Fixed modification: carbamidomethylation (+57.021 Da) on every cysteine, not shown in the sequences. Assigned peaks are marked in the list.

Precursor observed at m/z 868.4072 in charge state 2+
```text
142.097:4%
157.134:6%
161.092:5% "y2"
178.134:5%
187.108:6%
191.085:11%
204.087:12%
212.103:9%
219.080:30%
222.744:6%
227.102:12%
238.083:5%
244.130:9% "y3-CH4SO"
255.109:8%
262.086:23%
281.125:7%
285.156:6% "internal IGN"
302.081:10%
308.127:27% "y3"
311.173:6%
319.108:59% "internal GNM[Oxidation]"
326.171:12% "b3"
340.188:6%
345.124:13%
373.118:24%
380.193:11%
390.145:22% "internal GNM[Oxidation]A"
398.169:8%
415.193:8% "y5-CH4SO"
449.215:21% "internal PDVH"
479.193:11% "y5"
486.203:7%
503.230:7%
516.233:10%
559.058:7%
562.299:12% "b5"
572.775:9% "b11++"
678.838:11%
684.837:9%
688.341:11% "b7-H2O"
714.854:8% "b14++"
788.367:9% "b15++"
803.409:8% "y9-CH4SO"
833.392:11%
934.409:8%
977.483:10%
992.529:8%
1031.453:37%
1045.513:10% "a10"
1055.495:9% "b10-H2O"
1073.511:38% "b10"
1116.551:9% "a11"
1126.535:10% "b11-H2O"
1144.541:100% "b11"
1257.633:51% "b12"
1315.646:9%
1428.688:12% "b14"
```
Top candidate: LPDVHSGYGFAIGNM[Oxidation]AA
Est. probability: 90%
Mods: oxidation on M15 | Calculated monoisotopic mass: 1734.8036 Da | Precursor error: -2.1 ppm | Share of listed intensity explained: 57% | Backbone bonds with an ion: 7 of 16 | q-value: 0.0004 | From protein: RNA-splicing ligase RtcB homolog (Rtcb, Q99LF4) | Position in protein: 85-101 | Neutral mass: 1734.800 Da | Order not shown by the fragments: L1-D3, V4-H5, S6-F10, G13-N14

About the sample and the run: These are peptides measured without any protease digest. Instrument for these spectra: Q Exactive.